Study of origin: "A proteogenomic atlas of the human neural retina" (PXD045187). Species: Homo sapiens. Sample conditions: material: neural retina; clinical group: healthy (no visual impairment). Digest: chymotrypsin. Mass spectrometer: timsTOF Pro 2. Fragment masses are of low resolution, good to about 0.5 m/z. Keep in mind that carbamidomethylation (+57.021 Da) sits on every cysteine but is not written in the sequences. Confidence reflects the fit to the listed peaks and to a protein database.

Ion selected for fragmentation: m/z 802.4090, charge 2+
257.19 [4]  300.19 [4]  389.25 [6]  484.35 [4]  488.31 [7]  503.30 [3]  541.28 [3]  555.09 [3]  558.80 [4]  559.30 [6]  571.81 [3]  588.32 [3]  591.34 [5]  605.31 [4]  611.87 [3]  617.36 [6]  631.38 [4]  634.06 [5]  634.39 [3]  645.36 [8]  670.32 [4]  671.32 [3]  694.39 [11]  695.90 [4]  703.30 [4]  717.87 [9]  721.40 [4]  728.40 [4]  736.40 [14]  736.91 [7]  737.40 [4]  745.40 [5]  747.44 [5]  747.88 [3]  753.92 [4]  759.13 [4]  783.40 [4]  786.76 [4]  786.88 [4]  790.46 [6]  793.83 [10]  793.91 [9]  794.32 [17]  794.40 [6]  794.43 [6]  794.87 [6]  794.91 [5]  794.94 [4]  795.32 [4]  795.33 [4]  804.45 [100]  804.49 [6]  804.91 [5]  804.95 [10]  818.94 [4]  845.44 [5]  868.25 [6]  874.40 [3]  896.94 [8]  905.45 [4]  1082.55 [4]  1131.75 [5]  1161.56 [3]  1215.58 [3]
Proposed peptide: SEVKDSLDIEVKQN (99%)
Modified residues: none
Chemical formula: C67H114N18O27
Precursor error: -4.1 ppm
Protein match: Endophilin-A1 (SH3GL2, Q99962)
Protein positions: 125-138
Taxon: Homo sapiens
Neutral mass: 1602.803 Da
Cleavage: one end was not made by the enzyme
Order not fixed by the main ion series: S1-E2, V3-D5, S6-L7, K12-Q13
Ion assignments:
precursor-NH3^2: 794.32
b13^2: 736.40
y12^2: 694.39
y4: 488.31
y3: 389.25
y5: 617.36
b5: 559.30
y7: 845.44
b5-H2O: 541.28
b8: 874.40
b11: 1215.58